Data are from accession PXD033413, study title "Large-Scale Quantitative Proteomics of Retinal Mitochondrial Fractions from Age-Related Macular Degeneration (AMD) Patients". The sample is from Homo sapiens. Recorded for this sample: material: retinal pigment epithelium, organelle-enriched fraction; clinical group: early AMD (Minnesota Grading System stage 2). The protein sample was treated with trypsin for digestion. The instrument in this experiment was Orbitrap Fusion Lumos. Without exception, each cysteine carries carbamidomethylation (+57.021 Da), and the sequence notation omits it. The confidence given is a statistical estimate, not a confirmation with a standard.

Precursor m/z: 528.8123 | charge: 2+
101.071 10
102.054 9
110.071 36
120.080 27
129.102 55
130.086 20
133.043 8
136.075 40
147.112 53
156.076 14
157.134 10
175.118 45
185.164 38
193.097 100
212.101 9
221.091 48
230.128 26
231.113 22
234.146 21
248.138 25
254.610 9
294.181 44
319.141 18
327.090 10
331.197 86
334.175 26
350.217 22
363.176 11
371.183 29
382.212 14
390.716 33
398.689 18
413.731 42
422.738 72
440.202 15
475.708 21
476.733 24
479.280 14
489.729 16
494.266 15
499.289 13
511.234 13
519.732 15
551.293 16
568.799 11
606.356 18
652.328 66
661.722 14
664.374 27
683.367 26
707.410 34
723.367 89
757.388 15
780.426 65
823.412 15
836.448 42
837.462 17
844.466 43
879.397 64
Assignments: 110.071 [immonium H], 120.080 [immonium F], 129.102 [y1-H2O], 130.086 [y1-NH3], 147.112 [y1], 185.164 [a2], 294.181 [y2], 350.217 [b3], 413.731 [y7-H2O²⁺], 422.738 [y7²⁺], 479.280 [y8²⁺], 606.356 [y5], 664.374 [b6], 707.410 [y6], 844.466 [y7]
Possible sequences:
#1 VLHTNVVFK (firm)
Formula: C50H81N13O12
Theoretical neutral mass: 1055.6128 Da
Mass error: -2.6 ppm
Explained intensity: 31%
Cleavages seen: 7 of 8
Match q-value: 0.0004
Source protein: Neurogenic locus notch homolog protein 1 (NOTCH1, P46531)
Protein's organism: Homo sapiens
Observed mass: 1055.610 Da
Order taken from the database: N5-V6
Apparently also in the isolation window: GYLASAYPSK, charge 2, m/z 528.77; its peaks: 221.091 [b2], 234.146 [y2], 331.197 [y3], 334.175 [b3], 652.328 [y6], 723.367 [y7], 836.448 [y8]